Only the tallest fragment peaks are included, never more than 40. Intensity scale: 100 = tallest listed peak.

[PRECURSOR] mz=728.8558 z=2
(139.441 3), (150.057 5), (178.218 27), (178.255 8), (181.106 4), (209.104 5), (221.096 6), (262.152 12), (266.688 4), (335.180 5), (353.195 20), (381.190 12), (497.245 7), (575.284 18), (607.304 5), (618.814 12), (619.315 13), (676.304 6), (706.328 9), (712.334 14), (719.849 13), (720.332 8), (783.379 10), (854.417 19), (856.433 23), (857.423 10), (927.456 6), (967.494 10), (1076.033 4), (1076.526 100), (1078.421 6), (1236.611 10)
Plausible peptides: {"ATAHPFRPTAADAM": "85%"}
Molecular formula: C63H97N19O19S; Calculated monoisotopic mass: 1455.6929 Da; Precursor mass error: +2.9 ppm; Intensity explained: 52%; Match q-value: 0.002; Protein: Uncharacterized protein (I4F81_012801, A0ACC3CK76); Neutral mass: 1455.697 Da; Peptide ends: one end was not made by the enzyme; Order not shown by the fragments: A1-A3, P5-R7, P8-D12
Explained peaks: 150.057 -> y1, 209.104 -> internal AH, 221.096 -> y2, 353.195 -> a4, 381.190 -> b4, 607.304 -> y11 2+, 618.814 -> b12 2+, 619.315 -> b12 2+ M+1, 676.304 -> y7, 719.849 -> prec-H2O 2+, 720.332 -> prec-NH3 2+, 1076.526 -> y10, 1236.611 -> b12

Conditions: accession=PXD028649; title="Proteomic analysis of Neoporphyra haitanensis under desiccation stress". The origin of the sample is Pyropia haitanensis. Conditions of this sample: material: thalli; treatment: hydrated (control). Proteolysis: trypsin. Data were collected with HCD fragmentation on Orbitrap Fusion Lumos.